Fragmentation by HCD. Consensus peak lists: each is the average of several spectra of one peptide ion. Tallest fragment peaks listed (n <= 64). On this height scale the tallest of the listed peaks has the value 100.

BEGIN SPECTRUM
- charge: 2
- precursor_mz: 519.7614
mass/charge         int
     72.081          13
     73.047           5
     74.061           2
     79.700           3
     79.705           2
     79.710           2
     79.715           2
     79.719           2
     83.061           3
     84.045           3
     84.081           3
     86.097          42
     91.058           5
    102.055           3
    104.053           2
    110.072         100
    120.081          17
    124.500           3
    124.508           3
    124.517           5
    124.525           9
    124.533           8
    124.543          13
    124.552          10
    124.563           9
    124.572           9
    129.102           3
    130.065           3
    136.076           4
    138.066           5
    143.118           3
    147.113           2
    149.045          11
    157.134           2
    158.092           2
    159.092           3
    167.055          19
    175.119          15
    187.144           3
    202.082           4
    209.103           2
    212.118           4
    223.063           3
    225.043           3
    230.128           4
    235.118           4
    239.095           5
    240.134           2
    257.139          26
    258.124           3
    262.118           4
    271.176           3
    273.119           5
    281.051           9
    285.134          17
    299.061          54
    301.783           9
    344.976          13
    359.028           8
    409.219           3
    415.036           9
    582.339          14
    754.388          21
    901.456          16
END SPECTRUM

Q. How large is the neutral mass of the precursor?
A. Subtract 1.00728 from the m/z and multiply the result by 2: 1037.508 Da.

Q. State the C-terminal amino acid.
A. Arginine [R].

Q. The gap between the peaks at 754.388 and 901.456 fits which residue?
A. A residue mass of 147.068, that of phenylalanine (F), matches the observed gap of 147.068.

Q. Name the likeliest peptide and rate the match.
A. HFGDFFLR
Confidence in the match: confident, 99%

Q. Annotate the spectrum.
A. 175.12 (y(1)) | 582.34 (y(4)) | 754.39 (y(6)) | 901.46 (y(7)) | 285.13 (b(2)) | 158.09 (y(1)-NH3) | 271.18 (y(2)-NH3) | 257.14 (a(2)) | 86.10 (imm L/I) | 110.07 (imm H) | 120.08 (imm F)

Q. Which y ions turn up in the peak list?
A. y1, y4, y6 and y7.